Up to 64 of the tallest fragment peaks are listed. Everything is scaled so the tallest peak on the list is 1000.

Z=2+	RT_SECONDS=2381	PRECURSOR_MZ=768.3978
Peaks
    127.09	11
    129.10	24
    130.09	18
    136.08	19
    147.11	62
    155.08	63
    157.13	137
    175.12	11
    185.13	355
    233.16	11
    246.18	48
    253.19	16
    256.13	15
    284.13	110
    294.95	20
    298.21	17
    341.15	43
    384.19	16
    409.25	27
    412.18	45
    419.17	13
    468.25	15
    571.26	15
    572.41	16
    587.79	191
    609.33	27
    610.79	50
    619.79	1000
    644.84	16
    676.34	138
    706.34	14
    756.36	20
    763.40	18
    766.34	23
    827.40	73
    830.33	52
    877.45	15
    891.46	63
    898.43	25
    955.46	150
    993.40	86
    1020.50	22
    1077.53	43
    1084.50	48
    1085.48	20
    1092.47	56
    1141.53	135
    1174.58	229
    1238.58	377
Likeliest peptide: ALLPGEGAAM[+15.9949]AEYVK [99%]
Modifications: oxidation on M10
Formula: C68H110N16O22S
Intensity explained: 90%
Bonds covered: 12 of 14
Observed mass: 1534.781 Da
Explained peaks:
* 127.09 = int(PG-CO)
* 129.10 = y1-H2O+
* 130.09 = y1-NH3+
* 136.08 = imm(Y)
* 147.11 = y1+
* 155.08 = int(PG)
* 157.13 = a2+
* 185.13 = b2+
* 246.18 = y2+
* 284.13 = int(PGE)
* 298.21 = b3+
* 341.15 = int(PGEG)
* 409.25 = y3+
* 412.18 = int(PGEGA)
* 571.26 = y11++
* 587.79 = y12-CH4SO++
* 609.33 = y5+
* 610.79 = y12-H2O++
* 619.79 = y12++
* 676.34 = y13++
* 756.36 = y6+
* 763.40 = y7-CH4SO+
* 827.40 = y7+
* 891.46 = y9-CH4SO+
* 898.43 = y8+
* 955.46 = y9+
* 1020.50 = y10-CH4SO+
* 1077.53 = y11-CH4SO+
* 1084.50 = y10+
* 1141.53 = y11+
* 1174.58 = y12-CH4SO+
* 1238.58 = y12+

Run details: Taxonomy: Homo sapiens. Tandem mass spectra were obtained by HCD.